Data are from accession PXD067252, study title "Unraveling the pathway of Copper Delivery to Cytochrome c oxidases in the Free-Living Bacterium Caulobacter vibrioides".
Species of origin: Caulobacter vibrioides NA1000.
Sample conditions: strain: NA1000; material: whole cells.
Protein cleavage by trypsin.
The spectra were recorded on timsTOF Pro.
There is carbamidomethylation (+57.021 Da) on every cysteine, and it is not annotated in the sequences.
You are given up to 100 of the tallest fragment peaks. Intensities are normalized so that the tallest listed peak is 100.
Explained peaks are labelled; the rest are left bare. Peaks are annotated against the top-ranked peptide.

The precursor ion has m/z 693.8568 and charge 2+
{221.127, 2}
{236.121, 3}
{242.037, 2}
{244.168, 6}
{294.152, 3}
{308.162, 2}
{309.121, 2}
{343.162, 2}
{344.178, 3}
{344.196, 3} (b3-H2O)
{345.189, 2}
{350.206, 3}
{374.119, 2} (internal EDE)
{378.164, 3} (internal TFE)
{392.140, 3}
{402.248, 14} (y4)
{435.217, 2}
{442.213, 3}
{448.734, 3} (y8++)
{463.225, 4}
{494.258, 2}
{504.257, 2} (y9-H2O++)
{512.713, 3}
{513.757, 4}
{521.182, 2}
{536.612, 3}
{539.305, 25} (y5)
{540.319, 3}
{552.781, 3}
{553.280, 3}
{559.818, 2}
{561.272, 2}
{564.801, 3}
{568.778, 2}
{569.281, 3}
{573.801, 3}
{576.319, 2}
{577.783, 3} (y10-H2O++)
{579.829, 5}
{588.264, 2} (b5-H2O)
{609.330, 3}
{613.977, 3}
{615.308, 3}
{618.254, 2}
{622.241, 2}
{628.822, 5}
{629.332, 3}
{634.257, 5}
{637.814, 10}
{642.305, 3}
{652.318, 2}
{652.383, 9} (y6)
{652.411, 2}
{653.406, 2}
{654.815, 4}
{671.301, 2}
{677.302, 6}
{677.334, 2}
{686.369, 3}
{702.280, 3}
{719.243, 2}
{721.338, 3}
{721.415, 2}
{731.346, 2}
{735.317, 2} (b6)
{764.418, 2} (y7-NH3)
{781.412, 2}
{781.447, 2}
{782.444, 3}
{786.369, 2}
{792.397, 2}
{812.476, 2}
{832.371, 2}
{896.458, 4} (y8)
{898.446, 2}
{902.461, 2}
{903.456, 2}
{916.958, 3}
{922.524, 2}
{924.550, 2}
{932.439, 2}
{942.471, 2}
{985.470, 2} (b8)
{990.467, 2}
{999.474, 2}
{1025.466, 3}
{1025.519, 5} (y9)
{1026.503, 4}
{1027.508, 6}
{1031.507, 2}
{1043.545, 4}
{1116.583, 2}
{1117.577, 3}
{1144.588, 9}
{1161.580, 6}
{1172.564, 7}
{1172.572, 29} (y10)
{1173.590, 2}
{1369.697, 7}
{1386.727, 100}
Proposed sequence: LTFEDEIHGVAR - 99%
PTMs: none
Formula: C61H95N17O20
Theoretical neutral mass: 1385.6939 Da
Bond coverage: 6 of 11
Source protein: Xanthine dehydrogenase small subunit (CCNA_02702, A0A0H3CB95)
Measured neutral mass: 1385.699 Da